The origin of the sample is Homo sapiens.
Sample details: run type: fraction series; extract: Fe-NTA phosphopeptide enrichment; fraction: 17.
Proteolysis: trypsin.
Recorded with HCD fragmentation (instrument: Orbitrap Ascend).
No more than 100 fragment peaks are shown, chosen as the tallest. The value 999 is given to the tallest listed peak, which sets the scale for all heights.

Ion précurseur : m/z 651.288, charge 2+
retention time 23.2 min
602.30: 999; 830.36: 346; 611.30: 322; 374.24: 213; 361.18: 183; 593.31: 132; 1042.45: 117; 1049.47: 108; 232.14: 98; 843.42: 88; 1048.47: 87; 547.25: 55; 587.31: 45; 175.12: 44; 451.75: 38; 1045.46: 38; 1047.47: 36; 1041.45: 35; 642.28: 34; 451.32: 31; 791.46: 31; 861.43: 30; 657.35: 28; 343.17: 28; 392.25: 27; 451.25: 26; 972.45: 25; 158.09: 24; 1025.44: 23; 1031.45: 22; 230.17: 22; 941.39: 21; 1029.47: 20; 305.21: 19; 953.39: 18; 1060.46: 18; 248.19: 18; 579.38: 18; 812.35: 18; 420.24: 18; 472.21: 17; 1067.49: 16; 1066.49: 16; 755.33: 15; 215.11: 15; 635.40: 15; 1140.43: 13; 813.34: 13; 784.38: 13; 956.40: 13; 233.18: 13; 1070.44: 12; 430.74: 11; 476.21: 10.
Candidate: [+304.2071]-S[+79.9663]PGEADEGR
Confidence in the match: high, 99%
Molecular formula: C43[13C]7H82N13[15N]2O23P | Theoretical neutral mass: 1300.5621 Da | Share of listed intensity explained: 57% | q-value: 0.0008 | Organism: Homo sapiens | Precursor neutral mass: 1300.561 Da | Residues the ladder does not order: P2-E4
Matched peaks: 158.09 is y1-NH3, 175.12 is y1, 215.11 is y2-NH3, 232.14 is y2, 305.21 is intact tag, 343.17 is y3-H2O, 361.18 is y3, 472.21 is b1, 476.21 is y4, 547.25 is y5, 602.30 is p-H3PO4++, 642.28 is p-H2O++, 657.35 is b4-H3PO4, 755.33 is b4, 812.35 is y8-H2O, 813.34 is y8-NH3, 830.36 is y8, 843.42 is b6-H3PO4, 941.39 is b6, 972.45 is b7-H3PO4, 1029.47 is b8-H3PO4, 1070.44 is b7